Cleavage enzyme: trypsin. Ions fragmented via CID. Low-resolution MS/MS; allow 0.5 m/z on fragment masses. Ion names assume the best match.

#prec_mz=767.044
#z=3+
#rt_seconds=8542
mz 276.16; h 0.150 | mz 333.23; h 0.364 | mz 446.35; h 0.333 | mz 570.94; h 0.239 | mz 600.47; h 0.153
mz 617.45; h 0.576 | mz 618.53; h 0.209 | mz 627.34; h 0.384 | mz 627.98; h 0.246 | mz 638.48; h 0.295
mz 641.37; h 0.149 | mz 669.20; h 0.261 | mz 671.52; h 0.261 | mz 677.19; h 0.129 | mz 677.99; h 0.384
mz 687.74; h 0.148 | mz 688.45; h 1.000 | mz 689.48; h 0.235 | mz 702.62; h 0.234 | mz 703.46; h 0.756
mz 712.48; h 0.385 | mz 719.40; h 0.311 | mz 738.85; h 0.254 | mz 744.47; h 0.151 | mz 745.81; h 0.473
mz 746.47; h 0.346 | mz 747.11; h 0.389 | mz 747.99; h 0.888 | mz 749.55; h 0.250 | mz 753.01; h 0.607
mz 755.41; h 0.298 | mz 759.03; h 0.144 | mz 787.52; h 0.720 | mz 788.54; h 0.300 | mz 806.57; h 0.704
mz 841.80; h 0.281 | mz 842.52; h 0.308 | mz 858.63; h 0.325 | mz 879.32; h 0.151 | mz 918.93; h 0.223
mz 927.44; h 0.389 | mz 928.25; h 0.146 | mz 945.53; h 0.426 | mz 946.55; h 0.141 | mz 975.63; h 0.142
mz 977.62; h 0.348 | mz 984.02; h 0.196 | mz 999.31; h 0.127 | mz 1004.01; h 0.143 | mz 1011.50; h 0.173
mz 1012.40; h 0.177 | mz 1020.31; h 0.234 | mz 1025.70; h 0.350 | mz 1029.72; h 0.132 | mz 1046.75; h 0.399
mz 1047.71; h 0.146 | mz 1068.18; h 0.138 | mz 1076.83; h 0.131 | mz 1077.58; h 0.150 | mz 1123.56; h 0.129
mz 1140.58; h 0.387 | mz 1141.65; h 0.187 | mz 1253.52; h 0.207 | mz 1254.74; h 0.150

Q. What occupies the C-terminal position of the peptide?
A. K, that is, lysine.

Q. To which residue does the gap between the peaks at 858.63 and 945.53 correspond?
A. The spacing comes out at 86.90. That corresponds to serine (S), residue mass 87.03.

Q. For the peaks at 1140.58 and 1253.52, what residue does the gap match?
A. Taking the difference yields 112.94, in agreement with leucine or isoleucine (L/I), residue mass 113.08.

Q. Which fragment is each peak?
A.
- 276.16: y2 +EK
- 333.23: y3 +G
- 446.35: y4 +I
- 617.45: y5 +K[+43.0058]
- 688.45: y6 +A
- 787.52: y7 +V
- 858.63: y8 +A
- 945.53: y9 +S
- 1046.75: y10 +T
- 1020.31: y19++
- 719.40: b7
- 977.62: b9 +EE
- 1140.58: b10 +Y
- 570.94: b10++
- 1253.52: b11 +I
- 627.34: b11++
- 677.99: b12++ +T
- 806.57: b15++ +SAV
- 927.44: b17++ +AK[+43.0058]
- 984.02: b18++ +I
- 600.47: y5-NH3
- 712.48: b13-H2O++
- 747.99: b14-H2O++
- 1068.18: b20-H2O++
- 618.53: y5 isotope
- 689.48: y6 isotope
- 788.54: y7 isotope
- 946.55: y9 isotope
- 1047.71: y10 isotope
- 1141.65: b10 isotope

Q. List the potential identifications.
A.
1) MENGSTVEEYITSAVAK[+43.0058]IGEK - 90%

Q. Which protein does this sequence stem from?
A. Elongation factor Ts (tsf, P80700), residues 115 to 135.

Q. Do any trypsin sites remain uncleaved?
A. No, none.

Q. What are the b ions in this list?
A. b7, b9, b10, b11, b12, b15, b17 and b18.